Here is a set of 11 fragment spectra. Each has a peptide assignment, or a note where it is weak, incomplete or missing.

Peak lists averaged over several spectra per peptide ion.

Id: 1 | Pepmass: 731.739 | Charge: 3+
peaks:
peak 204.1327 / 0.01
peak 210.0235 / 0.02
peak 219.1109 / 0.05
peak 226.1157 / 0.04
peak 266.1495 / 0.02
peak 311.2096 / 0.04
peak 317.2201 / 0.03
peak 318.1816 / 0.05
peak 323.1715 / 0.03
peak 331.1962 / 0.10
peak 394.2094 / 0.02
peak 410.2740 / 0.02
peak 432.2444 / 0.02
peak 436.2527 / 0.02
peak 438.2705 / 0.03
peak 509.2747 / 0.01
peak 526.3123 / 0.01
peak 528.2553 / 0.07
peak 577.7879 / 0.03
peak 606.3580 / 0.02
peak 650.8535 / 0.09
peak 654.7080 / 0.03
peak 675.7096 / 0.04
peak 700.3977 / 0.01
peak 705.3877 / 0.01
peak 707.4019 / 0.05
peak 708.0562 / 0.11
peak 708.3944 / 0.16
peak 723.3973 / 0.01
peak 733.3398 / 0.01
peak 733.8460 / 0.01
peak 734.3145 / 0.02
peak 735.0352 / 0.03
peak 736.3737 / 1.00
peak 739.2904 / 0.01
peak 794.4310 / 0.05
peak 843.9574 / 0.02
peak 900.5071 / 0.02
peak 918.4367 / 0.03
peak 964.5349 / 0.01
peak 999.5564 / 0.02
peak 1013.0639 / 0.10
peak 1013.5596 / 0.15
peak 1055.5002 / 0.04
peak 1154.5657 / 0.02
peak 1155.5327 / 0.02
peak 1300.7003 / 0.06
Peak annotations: y3 +PSK (331.1962); y6 +QQL (700.3977); y9 +GNK (999.5564); y12 +PGF (1300.7003); y12++ (650.8535); y16++ (843.9574); y17++ +L (900.5071); y19++ +GA (964.5349); y20++ +P (1013.0639); y20+++ (675.7096); y21+++ +P (708.0562); b3 +APP (266.1495); b4 +G (323.1715); b5 +A (394.2094); b7 +LV (606.3580); b8 +T (707.4019); b9 +S (794.4310); internal PGA (226.1157); internal PPGAL (436.2527); internal PGALV (438.2705); y21+++ isotope (708.3944); y20++ isotope (1013.5596)
ID: APPGALVTSVPGFGNKQQLPSK (0.99)
Mods: none

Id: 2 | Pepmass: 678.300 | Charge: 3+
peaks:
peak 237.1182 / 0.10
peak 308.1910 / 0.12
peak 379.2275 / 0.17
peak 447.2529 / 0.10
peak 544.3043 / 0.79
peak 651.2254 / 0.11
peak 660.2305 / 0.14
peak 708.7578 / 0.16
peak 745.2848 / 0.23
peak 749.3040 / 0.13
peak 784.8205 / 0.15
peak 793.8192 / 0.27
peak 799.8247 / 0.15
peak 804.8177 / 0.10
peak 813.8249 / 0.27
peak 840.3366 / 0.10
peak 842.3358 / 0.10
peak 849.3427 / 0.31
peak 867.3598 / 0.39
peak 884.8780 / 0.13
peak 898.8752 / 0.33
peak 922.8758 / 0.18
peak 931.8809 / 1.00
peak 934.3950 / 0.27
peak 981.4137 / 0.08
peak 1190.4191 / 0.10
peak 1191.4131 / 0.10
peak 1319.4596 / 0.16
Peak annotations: y2 +AF (237.1182); y4 +PI (447.2529); y5 +P (544.3043); y14++ (867.3598); y15++ +E (931.8809); y16++ +V (981.4137); b7 (840.3366); b12++ (745.2848); b14++ +PP (842.3358); b15++ +I (898.8752); b16++ +A (934.3950); y15-H2O++ (922.8758); internal PPI (308.1910); internal PPIA (379.2275)
ID: AVEFDDYC[Carbamidomethyl]HSHQPPIAF (0.99)
Mods: carbamidomethylation on C8

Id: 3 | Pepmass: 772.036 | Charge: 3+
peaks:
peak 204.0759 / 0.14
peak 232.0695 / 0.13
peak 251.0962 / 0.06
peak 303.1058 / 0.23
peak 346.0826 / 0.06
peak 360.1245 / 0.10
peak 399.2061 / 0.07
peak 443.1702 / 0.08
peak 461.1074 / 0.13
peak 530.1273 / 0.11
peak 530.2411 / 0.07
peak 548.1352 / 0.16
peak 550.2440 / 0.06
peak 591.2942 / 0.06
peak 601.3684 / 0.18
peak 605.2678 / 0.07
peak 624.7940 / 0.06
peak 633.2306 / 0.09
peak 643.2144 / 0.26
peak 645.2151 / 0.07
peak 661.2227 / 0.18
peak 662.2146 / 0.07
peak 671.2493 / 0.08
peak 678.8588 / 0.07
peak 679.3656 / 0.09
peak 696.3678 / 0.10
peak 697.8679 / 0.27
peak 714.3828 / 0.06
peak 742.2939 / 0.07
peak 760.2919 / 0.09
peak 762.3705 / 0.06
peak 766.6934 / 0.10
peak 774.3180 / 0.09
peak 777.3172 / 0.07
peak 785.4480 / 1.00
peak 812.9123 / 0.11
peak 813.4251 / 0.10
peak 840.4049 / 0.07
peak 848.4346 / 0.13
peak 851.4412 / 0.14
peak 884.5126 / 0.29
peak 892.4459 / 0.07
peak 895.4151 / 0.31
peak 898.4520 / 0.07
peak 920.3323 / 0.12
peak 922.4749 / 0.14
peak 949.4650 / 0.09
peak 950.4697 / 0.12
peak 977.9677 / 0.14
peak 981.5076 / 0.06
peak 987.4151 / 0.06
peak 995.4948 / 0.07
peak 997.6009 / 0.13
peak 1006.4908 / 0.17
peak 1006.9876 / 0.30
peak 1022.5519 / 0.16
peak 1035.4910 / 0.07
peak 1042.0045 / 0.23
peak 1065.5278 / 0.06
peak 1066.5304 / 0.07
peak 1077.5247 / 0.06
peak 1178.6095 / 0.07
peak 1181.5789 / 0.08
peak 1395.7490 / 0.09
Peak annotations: y6 (714.3828); y7 +H (851.4412); y8 +A (922.4749); y12++ (697.8679); y14++ +TE (812.9123); y15++ +A (848.4346); y17++ +N[Deamidated]S (949.4650); y18++ +G (977.9677); y19++ +G (1006.4908); y20++ +A (1042.0045); y21++ +A (1077.5247); b2 +C[Carbamidomethyl]A (232.0695); b3 +A (303.1058); b4 +G (360.1245); b10 (920.3323); b20-H2O++ (1035.4910); a2 (204.0759); y14++ isotope (813.4251); y19++ isotope (1006.9876)
ID: C[Carbamidomethyl]AAGGN[Deamidated]SATEPYIVAHNFLLAH (0.99)
Mods: carbamidomethylation on C1 and deamidation on N6

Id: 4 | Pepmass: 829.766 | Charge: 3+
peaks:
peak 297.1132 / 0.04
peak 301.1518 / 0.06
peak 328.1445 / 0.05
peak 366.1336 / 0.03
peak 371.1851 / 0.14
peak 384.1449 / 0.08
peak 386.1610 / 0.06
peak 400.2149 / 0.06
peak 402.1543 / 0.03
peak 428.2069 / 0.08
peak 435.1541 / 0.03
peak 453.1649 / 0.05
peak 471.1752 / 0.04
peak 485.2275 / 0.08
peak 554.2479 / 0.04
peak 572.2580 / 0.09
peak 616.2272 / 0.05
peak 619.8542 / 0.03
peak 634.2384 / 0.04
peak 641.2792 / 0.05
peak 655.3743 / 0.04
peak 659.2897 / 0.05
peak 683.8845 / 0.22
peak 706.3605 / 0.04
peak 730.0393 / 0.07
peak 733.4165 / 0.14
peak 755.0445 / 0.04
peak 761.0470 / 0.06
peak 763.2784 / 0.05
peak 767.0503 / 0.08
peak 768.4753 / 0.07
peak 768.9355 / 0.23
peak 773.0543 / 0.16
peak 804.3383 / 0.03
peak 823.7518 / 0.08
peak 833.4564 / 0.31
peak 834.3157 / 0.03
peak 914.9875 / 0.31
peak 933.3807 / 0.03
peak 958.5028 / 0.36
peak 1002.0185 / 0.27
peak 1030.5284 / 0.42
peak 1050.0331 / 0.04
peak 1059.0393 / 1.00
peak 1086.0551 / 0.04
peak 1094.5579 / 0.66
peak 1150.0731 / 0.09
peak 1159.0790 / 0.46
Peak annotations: y6 (768.4753); y10++ (619.8542); y11++ +A (655.3743); y12++ +G (683.8845); y13++ +V (733.4165); y14++ +A (768.9355); y15++ +E (833.4564); y16++ +Y (914.9875); y17++ +S (958.5028); y18++ +S (1002.0185); y19++ +G (1030.5284); y20++ +G (1059.0393); y21++ +A (1094.5579); y21+++ (730.0393); y22++ +E (1159.0790); y22+++ (773.0543); b4 (371.1851); b5 +G (428.2069); b6 +G (485.2275); b7 +S (572.2580); b8 +S (659.2897); y20-H2O++ (1050.0331); y22-H2O++ (1150.0731); b7-H2O (554.2479); b8-H2O (641.2792); b9-H2O (804.3383); b10-H2O (933.3807); a5 (400.2149); precursor-H2O+++ (823.7518)
ID: AVEAGGSSYEAVGALLEDVLRPQR (0.99)
Mods: none

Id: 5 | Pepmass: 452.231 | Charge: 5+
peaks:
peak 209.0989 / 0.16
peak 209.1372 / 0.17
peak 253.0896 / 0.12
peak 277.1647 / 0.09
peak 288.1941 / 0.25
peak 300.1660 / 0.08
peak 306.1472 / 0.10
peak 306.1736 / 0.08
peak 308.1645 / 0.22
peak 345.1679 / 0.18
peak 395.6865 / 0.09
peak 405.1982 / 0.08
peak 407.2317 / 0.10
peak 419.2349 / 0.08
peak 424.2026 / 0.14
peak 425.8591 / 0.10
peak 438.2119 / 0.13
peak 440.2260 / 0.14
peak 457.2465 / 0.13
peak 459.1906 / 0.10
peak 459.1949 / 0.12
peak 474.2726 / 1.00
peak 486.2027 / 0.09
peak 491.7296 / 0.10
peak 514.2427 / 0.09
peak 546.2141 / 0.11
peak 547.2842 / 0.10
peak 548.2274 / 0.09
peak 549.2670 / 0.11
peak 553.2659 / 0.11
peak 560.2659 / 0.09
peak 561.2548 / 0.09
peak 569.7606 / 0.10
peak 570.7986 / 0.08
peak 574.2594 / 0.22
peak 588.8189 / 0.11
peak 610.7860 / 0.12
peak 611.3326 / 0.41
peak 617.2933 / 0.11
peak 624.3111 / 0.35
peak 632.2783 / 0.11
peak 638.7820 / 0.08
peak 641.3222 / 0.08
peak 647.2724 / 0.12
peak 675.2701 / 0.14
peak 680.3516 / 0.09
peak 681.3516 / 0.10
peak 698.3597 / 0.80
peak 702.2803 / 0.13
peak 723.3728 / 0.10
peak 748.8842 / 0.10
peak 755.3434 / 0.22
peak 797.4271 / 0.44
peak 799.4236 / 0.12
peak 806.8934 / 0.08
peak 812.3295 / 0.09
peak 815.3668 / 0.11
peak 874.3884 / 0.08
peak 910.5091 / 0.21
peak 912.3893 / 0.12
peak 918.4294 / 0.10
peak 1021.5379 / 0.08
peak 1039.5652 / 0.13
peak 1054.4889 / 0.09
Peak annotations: y2 +LR (288.1941); y3 +W (474.2726); y4 +H (611.3326); y4++ (306.1736); y5 +S (698.3597); y6 +V (797.4271); y7 +L (910.5091); y8 +Q[Deamidated] (1039.5652); y9++ +H (588.8189); y13++ (806.8934); b2 +AH (209.0989); b3 +V (308.1645); b4 +V (407.2317); b9 (918.4294); y3-NH3 (457.2465); y5-H2O (680.3516); y5-NH3 (681.3516); y8-H2O (1021.5379); b15-NH3++ (815.3668); internal HD (253.0896); internal WL (300.1660); internal TGYH (459.1906)
ID: AHVVTHDTGYHQ[Deamidated]LVSHWLR (0.99)
Mods: deamidation on Q12

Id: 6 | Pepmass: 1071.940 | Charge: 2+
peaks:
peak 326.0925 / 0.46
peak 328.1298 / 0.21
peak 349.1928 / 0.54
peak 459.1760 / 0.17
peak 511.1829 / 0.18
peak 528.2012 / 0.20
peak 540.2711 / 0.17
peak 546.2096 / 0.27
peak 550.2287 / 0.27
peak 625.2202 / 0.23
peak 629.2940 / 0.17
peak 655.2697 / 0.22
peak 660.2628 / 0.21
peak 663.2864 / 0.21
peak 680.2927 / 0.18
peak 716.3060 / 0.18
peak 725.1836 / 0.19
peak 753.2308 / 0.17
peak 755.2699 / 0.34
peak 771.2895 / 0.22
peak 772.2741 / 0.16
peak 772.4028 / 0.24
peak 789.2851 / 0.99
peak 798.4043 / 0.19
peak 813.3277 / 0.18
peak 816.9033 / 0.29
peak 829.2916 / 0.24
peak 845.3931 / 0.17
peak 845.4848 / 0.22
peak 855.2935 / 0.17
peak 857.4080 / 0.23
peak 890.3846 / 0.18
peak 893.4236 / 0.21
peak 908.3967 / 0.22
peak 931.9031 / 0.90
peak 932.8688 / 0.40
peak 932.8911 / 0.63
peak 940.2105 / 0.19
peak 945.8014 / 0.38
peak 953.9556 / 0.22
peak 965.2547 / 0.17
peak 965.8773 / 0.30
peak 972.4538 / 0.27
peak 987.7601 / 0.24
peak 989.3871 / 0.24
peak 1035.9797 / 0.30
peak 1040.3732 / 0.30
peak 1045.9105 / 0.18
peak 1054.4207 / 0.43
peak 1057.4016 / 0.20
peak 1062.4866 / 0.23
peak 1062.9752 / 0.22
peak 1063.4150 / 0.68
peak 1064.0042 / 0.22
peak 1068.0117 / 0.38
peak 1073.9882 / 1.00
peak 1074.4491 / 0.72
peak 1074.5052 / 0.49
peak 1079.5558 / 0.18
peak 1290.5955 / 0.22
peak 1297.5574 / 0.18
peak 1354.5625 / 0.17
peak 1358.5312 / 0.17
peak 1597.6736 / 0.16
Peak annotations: y3 +AMK (349.1928); y7 (813.3277); y12 (1297.5574); y13 +G (1354.5625); y15 +NE (1597.6736); b5 (459.1760); b6 +S (546.2096); b7 +N (660.2628); b8 +E (789.2851); b11 +GPN (1057.4016); b6-H2O (528.2012); b8-H2O (771.2895); b8-NH3 (772.2741); b9-NH3 (829.2916); b11-NH3 (1040.3732); precursor-H2O++ (1062.9752); precursor-NH3++ (1063.4150)
ID: DGTANSNEGPNVSSSMMDAMK (0.90)
Mods: none

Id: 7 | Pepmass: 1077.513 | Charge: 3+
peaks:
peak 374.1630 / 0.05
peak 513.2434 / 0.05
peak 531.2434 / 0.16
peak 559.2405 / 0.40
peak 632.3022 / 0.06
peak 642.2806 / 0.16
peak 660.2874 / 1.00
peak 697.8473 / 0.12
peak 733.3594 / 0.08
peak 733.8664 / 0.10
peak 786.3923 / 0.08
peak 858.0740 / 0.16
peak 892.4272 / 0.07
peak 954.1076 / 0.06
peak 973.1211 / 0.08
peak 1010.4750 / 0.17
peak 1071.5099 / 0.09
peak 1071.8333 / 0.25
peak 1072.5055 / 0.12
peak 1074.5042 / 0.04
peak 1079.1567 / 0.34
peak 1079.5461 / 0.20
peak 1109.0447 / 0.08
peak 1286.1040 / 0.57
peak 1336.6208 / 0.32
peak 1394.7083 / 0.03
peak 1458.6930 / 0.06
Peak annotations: y13++ (697.8473); y14++ +A (733.3594); y24++ (1286.1040); y25++ +T (1336.6208); b5 (559.2405); b6 +T (660.2874); b6-H2O (642.2806); a5 (531.2434); a6 (632.3022); precursor-NH3+++ (1071.8333); y14++ isotope (733.8664)
ID: DSLGWTPEETFNTSVTAPTGSLLNHPTSDR (0.60)

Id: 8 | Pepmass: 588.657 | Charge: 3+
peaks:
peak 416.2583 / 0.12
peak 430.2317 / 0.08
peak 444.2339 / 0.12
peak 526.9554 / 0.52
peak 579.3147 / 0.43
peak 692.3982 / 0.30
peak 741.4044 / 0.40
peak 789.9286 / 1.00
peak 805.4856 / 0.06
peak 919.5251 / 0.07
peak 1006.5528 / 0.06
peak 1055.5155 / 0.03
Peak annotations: y3 +IQR (416.2583); y4 +Y (579.3147); y5 +L (692.3982); y6 +L (805.4856); y7 +N (919.5251); y8 +S (1006.5528); y12++ (741.4044); y13++ +P (789.9286); y13+++ (526.9554); b10-NH3 (1055.5155)
ID: ANPPQLHSNLLYIQR (0.99)
Mods: none

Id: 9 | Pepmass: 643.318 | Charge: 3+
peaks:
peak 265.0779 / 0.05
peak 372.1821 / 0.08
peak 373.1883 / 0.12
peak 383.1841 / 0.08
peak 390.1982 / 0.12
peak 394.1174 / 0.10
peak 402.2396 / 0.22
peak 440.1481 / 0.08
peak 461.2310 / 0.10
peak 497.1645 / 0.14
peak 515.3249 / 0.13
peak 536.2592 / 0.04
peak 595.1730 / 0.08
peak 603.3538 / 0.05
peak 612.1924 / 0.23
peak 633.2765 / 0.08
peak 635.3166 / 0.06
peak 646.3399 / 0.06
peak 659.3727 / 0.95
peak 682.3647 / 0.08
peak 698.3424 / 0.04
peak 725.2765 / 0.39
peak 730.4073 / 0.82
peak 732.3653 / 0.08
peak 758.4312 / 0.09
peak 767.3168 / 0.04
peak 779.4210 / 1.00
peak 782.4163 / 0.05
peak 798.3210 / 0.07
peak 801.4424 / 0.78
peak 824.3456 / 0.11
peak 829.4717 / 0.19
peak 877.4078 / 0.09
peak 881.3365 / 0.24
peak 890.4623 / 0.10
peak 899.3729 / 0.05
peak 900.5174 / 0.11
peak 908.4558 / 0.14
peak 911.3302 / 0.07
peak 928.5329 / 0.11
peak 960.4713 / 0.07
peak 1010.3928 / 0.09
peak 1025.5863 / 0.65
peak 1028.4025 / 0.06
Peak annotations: y4 (402.2396); y5 +L (515.3249); y7 +GS (659.3727); y8 +A (730.4073); y9 +A (801.4424); y10 +V (900.5174); b8 (881.3365); b9 +F (1028.4025); b4-H2O (383.1841); b6-H2O (633.2765); b9-H2O (1010.3928); internal YDD (394.1174)
ID: AETVSYDDFVAAGSLGVAR (0.90)
Mods: none

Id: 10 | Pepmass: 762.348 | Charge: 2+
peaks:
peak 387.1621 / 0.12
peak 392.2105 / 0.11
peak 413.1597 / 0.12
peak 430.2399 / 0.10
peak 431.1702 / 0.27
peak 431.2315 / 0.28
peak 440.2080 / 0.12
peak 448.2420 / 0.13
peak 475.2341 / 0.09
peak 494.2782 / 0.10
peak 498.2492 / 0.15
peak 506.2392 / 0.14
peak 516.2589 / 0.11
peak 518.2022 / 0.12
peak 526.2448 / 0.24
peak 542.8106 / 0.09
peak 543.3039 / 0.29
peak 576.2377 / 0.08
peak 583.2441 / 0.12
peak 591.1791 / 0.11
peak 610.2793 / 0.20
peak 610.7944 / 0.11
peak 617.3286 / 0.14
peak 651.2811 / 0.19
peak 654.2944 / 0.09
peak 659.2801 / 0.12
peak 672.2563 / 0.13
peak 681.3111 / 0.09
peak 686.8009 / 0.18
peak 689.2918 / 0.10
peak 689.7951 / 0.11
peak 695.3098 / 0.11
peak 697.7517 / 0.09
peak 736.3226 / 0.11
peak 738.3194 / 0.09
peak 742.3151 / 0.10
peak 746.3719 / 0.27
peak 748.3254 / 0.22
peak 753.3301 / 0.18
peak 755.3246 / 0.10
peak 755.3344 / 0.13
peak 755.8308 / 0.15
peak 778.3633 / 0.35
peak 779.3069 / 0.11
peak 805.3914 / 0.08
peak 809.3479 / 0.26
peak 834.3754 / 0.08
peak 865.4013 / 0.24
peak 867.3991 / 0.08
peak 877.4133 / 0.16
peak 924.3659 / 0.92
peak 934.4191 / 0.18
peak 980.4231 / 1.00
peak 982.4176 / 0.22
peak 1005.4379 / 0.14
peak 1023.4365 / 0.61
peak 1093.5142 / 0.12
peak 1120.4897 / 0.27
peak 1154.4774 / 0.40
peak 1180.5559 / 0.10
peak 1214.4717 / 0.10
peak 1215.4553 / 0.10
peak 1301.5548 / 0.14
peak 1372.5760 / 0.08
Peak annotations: y4 (392.2105); y6 +SM (610.2793); y7 +A (681.3111); y8 +P (778.3633); y9 +S (865.4013); y10 +D (980.4231); y11 +I (1093.5142); y12 +S (1180.5559); b4 (431.1702); b6 +ID (659.2801); b4-H2O (413.1597); b5-H2O (526.2448); precursor-H2O++ (753.3301); internal PASM (387.1621)
ID: DLDSIDSPASMASSK (0.99)
Mods: none

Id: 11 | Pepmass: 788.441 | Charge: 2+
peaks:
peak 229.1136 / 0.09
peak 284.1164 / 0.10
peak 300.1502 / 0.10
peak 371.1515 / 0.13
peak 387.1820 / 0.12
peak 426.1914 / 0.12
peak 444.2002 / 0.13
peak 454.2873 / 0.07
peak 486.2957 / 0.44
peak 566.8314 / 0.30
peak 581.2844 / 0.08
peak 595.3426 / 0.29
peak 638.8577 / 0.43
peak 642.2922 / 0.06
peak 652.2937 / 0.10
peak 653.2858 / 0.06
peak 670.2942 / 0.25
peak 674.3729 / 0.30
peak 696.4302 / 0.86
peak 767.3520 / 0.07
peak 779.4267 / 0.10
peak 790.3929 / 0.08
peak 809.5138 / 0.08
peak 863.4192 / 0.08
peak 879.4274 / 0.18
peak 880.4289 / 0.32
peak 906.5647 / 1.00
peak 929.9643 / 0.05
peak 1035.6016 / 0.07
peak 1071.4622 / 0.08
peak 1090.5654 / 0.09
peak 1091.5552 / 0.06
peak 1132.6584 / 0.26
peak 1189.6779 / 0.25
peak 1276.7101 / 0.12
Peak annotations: y4 (486.2957); y6 +PL (696.4302); y7 +L (809.5138); y8 +P (906.5647); y9 +E (1035.6016); y10 +P (1132.6584); y10++ (566.8314); y11 +G (1189.6779); y11++ (595.3426); y12 +S (1276.7101); y12++ (638.8577); y13++ +A (674.3729); b2 +DL (229.1136); b3 +A (300.1502); b4 +S (387.1820); b5 +G (444.2002); b7 +PE (670.2942); b8 +P (767.3520); b9 +L (880.4289); b11 +PL (1090.5654); b5-H2O (426.1914); a7 (642.2922); precursor-H2O++ (779.4267); internal GPE (284.1164); internal SGPE (371.1515); b11 isotope (1091.5552)
ID: DLASGPEPLPLPTLR (0.99)
Mods: none

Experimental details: Organism: Zea mays. How were the ions fragmented? By CID.